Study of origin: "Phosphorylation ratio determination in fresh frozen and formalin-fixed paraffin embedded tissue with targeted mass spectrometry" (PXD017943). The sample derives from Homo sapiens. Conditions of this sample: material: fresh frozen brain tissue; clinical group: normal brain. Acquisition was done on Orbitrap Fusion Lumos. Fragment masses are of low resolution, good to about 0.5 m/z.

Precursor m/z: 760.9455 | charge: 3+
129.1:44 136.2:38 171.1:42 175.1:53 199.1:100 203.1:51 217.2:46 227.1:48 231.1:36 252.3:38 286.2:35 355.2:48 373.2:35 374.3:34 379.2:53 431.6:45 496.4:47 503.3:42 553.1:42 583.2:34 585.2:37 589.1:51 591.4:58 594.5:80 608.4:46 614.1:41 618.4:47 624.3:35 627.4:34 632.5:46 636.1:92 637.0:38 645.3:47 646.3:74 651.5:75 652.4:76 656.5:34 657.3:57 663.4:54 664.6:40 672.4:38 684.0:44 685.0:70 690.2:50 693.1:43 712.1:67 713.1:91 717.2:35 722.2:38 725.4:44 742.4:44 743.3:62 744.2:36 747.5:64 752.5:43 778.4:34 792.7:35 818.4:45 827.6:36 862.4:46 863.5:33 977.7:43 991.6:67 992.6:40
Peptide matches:
1. ESSES[Phospho]TNT[Phospho]T[Phospho]IEDEDTKVR, 25%
2. ESS[Phospho]ESTNT[Phospho]T[Phospho]IEDEDTKVR, 15%
3. ES[Phospho]SESTNT[Phospho]T[Phospho]IEDEDTKVR, 10%
4. ESSES[Phospho]T[Phospho]NTT[Phospho]IEDEDTKVR, 5%
5. none of these, 45%
The fragments leave the site open.
Precursor neutral mass: 2279.815 Da
Marked peaks for the first candidate: 175.1: y1 | 217.2: b2 | 503.3: y4 | 553.1: y9(2+) | 589.1: b9(2+) | 618.4: y5 | 747.5: y6 | 862.4: y7 | 991.6: y8 | 992.6: y8 iso1